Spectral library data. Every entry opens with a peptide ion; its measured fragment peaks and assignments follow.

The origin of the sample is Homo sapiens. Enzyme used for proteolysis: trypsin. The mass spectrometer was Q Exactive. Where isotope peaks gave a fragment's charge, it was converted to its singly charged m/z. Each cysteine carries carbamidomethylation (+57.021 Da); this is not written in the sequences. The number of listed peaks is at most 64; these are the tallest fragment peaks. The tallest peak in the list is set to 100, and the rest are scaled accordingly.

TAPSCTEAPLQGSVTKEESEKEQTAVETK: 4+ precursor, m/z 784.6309
183.1487	20
185.0920	22
204.1344	6
211.1439	20
221.1033	23
230.1484	23 y2-H2O
231.0970	7
240.0970	7
240.1333	7
248.0699	8
248.1598	45 y2
249.0977	46
258.1080	8
278.1534	7
312.0479	65
327.1105	21 int(PSC-H2O)
330.0598	46
339.2023	26 int(PLQ)
345.1240	8 int(PSC)
359.1923	20 y3-H2O
364.1646	18
372.1554	7
377.2039	23 y3
380.1398	9
391.1258	11 int(CTE)
404.1245	7
409.1933	7
446.1702	11 int(PSCT)
476.2718	18 y4
495.1637	47
531.1885	7
537.2345	14
547.3081	11 y5
564.1865	10
575.2123	26 int(PSCTE)
582.1965	11
628.2416	19
633.2093	13
646.2493	100 int(PSCTEA)
648.3549	21 y6
651.2195	12
672.3639	15
731.3569	7
773.7267	7
776.4172	11 y7
812.3056	24
821.2933	14
822.2836	6
840.3145	8
856.3823	16
868.9318	18 y15++
905.4557	29 y8
910.3347	9
981.9898	6 y18-NH3++
990.4942	17 y18++
990.9794	24
1033.5668	7 y9
1054.5126	6 y19++
1055.0269	10
1111.5760	7
1249.6239	14 y11
1507.7069	16 y13
2091.0217	20 y19-NH3
2318.1729	53 y21
Probability: 0.99

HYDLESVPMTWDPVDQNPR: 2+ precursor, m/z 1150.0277
197.1280	2 int(VP)
199.1797	2
211.1182	3
212.1021	3 int(NP)
228.1130	3
239.1130	2
255.1449	4 y2-NH3
260.1970	3
272.1714	6 y2
273.1341	23 a2
291.2168	1
301.1290	22 b2
312.1548	2 int(DPV)
319.2129	1
345.1033	1
362.1822	2
369.1880	3 y3-NH3
398.1451	16 b3-H2O
416.1558	16 b3
427.1807	1 int(DPVD)
437.2856	6
440.2148	1 int(PVDQ)
456.3183	2
458.1851	1
465.2844	5
496.2625	1 y4-H2O
497.2490	2 y4-NH3
501.2440	4 a4
514.2736	38 y4
529.2411	9 b4
554.2540	1 int(PVDQN)
569.4046	2
629.2985	1 y5
630.2910	4 a5
631.2610	4
640.2747	1 b5-H2O
658.2840	12 b5
727.3038	15 b6-H2O
745.3146	10 b6
798.3635	2
799.3813	2
808.3953	3 y7-NH3
816.3881	5 a7
823.4455	3
825.4194	100 y7
827.3909	7
844.3865	6 b7
1203.4908	3
1210.5874	1
1227.5621	2 y10
1228.5856	1
1298.6929	4
1323.6597	2
1438.6693	4
1455.6666	70 y12
1554.7169	3 y13
1641.7756	10 y14
1643.7599	2
1667.7654	4
1770.7980	1 y15
1771.8301	5
1772.8722	2
1884.8938	2
1999.9115	2
Probability: 0.99